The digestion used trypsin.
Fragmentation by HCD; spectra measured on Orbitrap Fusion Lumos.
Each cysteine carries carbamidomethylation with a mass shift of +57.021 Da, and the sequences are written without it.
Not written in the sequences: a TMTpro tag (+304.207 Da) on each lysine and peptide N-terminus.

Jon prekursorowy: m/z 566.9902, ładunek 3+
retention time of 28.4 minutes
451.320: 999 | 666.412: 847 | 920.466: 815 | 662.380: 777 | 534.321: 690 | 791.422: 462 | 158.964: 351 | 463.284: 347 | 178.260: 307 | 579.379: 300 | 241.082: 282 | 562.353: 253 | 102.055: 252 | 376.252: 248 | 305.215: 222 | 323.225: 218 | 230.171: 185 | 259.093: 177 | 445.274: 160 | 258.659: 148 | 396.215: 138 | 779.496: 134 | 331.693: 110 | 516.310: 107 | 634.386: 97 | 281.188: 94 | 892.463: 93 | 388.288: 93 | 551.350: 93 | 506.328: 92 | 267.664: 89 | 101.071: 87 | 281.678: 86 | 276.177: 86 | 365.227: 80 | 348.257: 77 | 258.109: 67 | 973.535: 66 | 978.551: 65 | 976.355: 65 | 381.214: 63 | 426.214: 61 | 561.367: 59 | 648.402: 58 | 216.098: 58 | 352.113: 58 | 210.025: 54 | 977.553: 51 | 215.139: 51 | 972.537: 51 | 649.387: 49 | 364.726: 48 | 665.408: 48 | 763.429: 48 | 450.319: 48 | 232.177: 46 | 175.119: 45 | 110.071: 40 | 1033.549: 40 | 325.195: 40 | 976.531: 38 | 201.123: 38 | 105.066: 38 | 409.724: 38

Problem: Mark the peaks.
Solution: 451.32 y1, 579.38 y2, 666.41 y3, 779.50 y4, 376.25 b1, 463.28 b2, 534.32 b3, 662.38 b4, 791.42 b5, 920.47 b6, 1033.55 b7, 561.37 y2-H2O, 562.35 y2-NH3, 281.68 y2-NH3^2+, 648.40 y3-H2O, 649.39 y3-NH3, 325.20 y3-NH3^2+, 445.27 b2-H2O, 516.31 b3-H2O, 348.26 a1, 506.33 a3, 634.39 a4, 763.43 a5, 201.12 int. IS, 216.10 int. SQ, 241.08 int. EE-H2O, 258.11 int. QE, 259.09 int. EE, 101.07 immonium Q, 102.06 immonium E, 305.22 intact tag

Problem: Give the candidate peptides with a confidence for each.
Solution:
1. ASAQEEISQK	very high, 99%

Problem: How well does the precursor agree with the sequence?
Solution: The m/z should be 566.9888 in theory, so the error is +2.5 ppm.

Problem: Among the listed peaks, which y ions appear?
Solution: y1, y2, y3 and y4.

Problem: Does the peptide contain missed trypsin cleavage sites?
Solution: None present.

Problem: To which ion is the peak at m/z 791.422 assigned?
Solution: The signal at m/z 791.422 corresponds to b5, namely the first 5 residues (ASAQE), charge 1+.